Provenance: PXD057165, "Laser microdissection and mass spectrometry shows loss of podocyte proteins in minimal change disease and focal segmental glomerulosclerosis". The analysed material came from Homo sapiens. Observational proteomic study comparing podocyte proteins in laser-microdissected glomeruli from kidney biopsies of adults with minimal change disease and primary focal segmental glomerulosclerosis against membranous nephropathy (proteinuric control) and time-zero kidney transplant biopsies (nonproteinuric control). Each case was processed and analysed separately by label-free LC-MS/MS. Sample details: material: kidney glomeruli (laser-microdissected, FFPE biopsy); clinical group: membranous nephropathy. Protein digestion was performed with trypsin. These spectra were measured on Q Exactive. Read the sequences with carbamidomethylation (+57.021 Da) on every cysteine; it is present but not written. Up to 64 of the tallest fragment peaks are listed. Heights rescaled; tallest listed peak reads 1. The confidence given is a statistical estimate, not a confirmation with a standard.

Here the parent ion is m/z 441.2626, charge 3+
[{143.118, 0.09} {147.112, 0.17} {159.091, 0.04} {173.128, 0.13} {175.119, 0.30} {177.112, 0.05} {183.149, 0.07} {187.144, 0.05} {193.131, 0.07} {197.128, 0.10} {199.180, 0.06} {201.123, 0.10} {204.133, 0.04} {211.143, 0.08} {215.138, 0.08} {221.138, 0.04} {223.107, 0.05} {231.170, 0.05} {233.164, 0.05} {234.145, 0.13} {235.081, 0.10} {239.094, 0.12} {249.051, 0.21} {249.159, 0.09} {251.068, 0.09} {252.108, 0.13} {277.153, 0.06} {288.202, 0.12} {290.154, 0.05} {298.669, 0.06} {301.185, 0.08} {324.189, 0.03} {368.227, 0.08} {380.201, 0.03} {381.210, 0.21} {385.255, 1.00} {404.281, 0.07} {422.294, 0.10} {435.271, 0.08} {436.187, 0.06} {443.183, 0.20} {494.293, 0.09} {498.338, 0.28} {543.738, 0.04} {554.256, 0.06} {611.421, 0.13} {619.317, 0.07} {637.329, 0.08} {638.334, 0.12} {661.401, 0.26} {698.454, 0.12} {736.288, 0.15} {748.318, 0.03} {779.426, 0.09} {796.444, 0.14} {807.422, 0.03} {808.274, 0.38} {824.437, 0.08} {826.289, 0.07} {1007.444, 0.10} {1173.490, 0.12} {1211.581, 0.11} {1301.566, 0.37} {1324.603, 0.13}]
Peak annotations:
- y1, 175.119
- y2, 288.202
- y3, 385.255
- y3++, 193.131
- y4, 498.338
- y5, 611.421
- y6, 698.454
- b2, 252.108
- b3, 380.201
- b7, 824.437
- y3-NH3, 368.227
- b2-NH3, 235.081
- a7, 796.444
Sequence: NHKPFSLLPLR (99%)
Elemental formula: C62H100N18O14
Monoisotopic mass: 1320.7666 Da
Precursor mass error: -0.5 ppm
Cleavages seen: 8 of 10
Protein match: Antiviral innate immune response effector IFIT1 (IFIT1, P09914)
Protein positions: 197-207
Precursor neutral mass: 1320.766 Da
Order taken from the database: N1-H2, P4-F5